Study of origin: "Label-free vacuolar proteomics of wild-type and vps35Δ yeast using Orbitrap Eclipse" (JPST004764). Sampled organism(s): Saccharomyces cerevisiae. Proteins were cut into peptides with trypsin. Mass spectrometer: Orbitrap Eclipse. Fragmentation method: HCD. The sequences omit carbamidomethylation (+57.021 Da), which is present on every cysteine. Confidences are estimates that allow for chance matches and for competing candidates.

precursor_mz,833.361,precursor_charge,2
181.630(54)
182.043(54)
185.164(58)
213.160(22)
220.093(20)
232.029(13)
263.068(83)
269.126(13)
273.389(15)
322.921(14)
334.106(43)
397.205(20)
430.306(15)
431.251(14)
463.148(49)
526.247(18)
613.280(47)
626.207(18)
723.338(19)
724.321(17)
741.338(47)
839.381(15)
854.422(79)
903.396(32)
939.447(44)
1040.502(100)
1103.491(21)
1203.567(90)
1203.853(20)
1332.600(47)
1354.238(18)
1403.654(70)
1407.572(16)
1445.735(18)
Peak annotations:
y3 +SYK: 397.205
y4 +E: 526.247
y5 +S: 613.280
y6 +Q: 741.338
y7 +L: 854.422
y8 +W: 1040.502
y9 +Y: 1203.567
y10 +E: 1332.600
y11 +A: 1403.654
b2 +DM(ox): 263.068
b3 +A: 334.106
b4 +E: 463.148
b5 +Y: 626.207
y6-H2O: 723.338
y6-NH3: 724.321
Plausible peptides:
#1 DM(ox)AEYWLQSESYK | confident, 99%
Mods: oxidation on M2; Molecular formula: C74H104N16O26S; Calculated monoisotopic mass: 1664.7028 Da; Cleavages seen: 9 of 12; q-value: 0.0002; Protein's organism: Saccharomyces cerevisiae; Measured neutral mass: 1664.707 Da; Residues the ladder does not order: D1-M2, S11-K13